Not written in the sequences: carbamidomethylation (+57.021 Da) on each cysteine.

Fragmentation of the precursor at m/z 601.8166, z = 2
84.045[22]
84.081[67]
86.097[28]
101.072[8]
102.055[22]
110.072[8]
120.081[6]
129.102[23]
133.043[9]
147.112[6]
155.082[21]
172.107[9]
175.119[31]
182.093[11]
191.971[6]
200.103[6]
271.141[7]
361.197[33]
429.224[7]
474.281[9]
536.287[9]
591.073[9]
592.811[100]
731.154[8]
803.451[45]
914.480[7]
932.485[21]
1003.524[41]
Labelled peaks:
84.045,imm(E-H2O)
86.097,imm(L/I)
101.072,a1
102.055,imm(E)
172.107,a2
175.119,y1
182.093,b2-H2O
200.103,b2
271.141,b3
361.197,y2
474.281,y3
592.811,precursor-H2O^2
803.451,y5
914.480,y6-H2O
932.485,y6
1003.524,y7
Putative peptide: QAAESK(gg)IWR
Chance of being right: 99%
Mods: a diglycine remnant of ubiquitin on K6; Chemical formula: C52H83N17O16; Calculated monoisotopic mass: 1201.6204 Da; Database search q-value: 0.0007; Observed mass: 1201.619 Da

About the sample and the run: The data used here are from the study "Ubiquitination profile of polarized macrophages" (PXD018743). Source organism: Mus musculus. Experimental condition: material: macrophages; treatment: interleukin-4; extract: K-ε-GG ubiquitin remnant peptide enrichment. Cleavage enzyme: trypsin. Acquisition details: instrument Q Exactive, fragmentation HCD.